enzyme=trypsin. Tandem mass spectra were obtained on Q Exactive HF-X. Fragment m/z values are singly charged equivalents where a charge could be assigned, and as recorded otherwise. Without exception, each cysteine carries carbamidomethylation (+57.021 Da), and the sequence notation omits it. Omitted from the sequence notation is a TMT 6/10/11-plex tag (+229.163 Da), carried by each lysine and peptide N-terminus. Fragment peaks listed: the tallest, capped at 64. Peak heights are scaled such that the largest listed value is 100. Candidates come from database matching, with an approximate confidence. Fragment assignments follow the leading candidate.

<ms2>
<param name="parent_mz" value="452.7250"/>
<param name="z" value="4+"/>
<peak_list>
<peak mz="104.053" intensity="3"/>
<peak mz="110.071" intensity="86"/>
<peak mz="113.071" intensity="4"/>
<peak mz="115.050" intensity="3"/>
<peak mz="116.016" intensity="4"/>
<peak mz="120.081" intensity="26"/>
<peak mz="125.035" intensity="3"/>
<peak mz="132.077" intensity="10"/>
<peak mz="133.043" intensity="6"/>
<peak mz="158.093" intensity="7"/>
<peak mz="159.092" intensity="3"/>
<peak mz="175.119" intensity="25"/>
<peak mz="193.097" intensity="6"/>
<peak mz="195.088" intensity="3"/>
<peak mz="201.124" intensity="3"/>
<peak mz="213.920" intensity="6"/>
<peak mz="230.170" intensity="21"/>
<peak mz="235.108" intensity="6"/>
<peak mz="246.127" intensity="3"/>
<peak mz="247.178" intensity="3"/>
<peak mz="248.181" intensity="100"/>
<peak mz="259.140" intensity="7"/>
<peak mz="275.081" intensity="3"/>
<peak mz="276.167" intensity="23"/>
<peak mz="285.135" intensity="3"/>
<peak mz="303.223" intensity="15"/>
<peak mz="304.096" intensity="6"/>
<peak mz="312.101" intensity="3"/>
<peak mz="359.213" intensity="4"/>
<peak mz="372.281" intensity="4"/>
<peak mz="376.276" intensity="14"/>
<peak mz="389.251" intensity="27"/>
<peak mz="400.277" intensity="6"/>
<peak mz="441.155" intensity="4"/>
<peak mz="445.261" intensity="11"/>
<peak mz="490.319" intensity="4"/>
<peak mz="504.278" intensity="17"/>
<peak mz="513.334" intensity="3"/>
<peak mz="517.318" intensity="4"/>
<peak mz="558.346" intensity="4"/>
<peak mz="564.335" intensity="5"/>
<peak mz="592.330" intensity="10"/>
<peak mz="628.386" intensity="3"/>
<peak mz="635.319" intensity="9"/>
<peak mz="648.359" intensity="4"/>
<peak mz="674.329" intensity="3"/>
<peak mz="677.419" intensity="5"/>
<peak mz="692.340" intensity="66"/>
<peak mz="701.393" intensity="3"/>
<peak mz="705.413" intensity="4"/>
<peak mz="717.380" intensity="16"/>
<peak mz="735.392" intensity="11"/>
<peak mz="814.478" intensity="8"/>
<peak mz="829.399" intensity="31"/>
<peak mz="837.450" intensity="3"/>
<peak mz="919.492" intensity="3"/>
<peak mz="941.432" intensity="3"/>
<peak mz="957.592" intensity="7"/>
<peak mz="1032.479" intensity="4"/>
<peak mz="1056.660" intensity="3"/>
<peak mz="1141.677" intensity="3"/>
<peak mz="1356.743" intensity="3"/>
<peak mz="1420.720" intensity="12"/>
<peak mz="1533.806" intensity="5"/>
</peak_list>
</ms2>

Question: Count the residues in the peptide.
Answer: Residues: 13.

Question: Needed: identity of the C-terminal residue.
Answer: It is arginine (R).

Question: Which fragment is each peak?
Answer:
175.12  y1 +R
276.17  y2 +T
389.25  y3 +L
504.28  y4 +D
635.32  y5 +M
692.34  y6 +G
829.40  y7 +H
158.09  y1-NH3
259.14  y2-NH3
674.33  y6-H2O
195.09  int HG
285.14  int FH
304.10  int GMD
441.16  int HGMD
104.05  immonium M
110.07  immonium H
120.08  immonium F
133.04  immonium C(cam)
230.17  intact tag

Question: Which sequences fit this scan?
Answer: NCLTNFHGMDLTR
Probability: 99%

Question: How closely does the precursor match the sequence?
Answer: The calculated value is m/z 452.7250, and the resulting error is 0.0 ppm.